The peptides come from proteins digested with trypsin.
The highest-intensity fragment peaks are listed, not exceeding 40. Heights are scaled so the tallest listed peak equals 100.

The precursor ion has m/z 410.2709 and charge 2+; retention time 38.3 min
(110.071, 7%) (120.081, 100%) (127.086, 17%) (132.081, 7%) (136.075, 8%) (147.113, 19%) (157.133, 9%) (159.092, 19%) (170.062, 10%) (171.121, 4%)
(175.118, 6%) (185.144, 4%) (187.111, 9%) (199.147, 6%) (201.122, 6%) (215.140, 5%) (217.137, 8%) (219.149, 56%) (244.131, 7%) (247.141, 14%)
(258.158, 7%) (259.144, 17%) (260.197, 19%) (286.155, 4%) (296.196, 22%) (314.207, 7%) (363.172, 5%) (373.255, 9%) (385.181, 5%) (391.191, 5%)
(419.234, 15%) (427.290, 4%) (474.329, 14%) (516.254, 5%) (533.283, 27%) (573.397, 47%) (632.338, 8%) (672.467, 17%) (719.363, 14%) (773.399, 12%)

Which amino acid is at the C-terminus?
Residue: lysine (K).

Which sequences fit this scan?
FVVTIIK
Est. probability: 98%

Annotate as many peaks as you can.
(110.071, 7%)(unassigned) (120.081, 100%)(imm F) (127.086, 17%)(unassigned) (132.081, 7%)(unassigned) (136.075, 8%)(unassigned) (147.113, 19%)(y1) (157.133, 9%)(unassigned) (159.092, 19%)(unassigned) (170.062, 10%)(unassigned) (171.121, 4%)(unassigned)
(175.118, 6%)(unassigned) (185.144, 4%)(unassigned) (187.111, 9%)(unassigned) (199.147, 6%)(unassigned) (201.122, 6%)(internal-VT) (215.140, 5%)(internal-TI) (217.137, 8%)(unassigned) (219.149, 56%)(a2) (244.131, 7%)(unassigned) (247.141, 14%)(b2)
(258.158, 7%)(unassigned) (259.144, 17%)(unassigned) (260.197, 19%)(y2) (286.155, 4%)(unassigned) (296.196, 22%)(internal-VTI-H2O) (314.207, 7%)(internal-VTI) (363.172, 5%)(unassigned) (373.255, 9%)(unassigned) (385.181, 5%)(unassigned) (391.191, 5%)(unassigned)
(419.234, 15%)(unassigned) (427.290, 4%)(internal-VTII) (474.329, 14%)(y4) (516.254, 5%)(unassigned) (533.283, 27%)(unassigned) (573.397, 47%)(y5) (632.338, 8%)(unassigned) (672.467, 17%)(y6) (719.363, 14%)(unassigned) (773.399, 12%)(unassigned)

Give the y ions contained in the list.
y1, y2, y4, y5 and y6.

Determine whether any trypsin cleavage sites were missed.
Missed cleavages: none.

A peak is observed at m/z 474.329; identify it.
The ion y4 gives the peak at m/z 474.329; it corresponds to the last 4 residues (TIIK), charge 1+.

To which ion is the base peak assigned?
m/z 120.081 corresponds to imm F, i.e. the immonium ion of phenylalanine.